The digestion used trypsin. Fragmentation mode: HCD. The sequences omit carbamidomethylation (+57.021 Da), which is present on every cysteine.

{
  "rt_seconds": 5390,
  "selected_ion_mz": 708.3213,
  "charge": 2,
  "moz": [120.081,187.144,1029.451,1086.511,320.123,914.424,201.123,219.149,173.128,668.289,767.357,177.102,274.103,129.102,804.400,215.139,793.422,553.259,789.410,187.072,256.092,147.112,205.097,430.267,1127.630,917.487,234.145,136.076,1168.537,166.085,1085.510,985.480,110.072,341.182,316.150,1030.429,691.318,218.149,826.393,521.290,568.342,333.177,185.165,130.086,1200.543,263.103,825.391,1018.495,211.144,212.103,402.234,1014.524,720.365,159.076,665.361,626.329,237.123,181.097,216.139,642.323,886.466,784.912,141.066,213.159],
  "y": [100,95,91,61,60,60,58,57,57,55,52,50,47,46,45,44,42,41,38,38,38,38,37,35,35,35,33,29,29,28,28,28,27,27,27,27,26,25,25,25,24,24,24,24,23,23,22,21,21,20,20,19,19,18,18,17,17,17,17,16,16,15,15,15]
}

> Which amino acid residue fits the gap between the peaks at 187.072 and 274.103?
The interval measures 87.031 and matches serine (S), residue mass 87.032.

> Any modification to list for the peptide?
No.

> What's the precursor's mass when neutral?
In daltons, 1414.628, from (m/z − 1.00728) × 2.

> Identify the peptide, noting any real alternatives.
ADSLDFVDGYDAK - high

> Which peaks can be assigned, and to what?
immonium F = 120.081 | y1-H2O = 129.102 | y1-NH3 = 130.086 | immonium Y = 136.076 | y1 = 147.112 | a2 = 159.076 | b2 = 187.072 | y2-NH3 = 201.123 | y2 = 218.149 | b3-H2O = 256.092 | b3 = 274.103 | y3-NH3 = 316.150 | y3 = 333.177 | y5 = 553.259 | y6 = 668.289 | y7 = 767.357 | y8 = 914.424 | y9 = 1029.451

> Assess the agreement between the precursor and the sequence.
A theoretical m/z of 708.3199 puts the error at +2.0 ppm.

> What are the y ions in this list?
y1, y2, y3, y5, y6, y7, y8 and y9.

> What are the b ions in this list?
b2 and b3.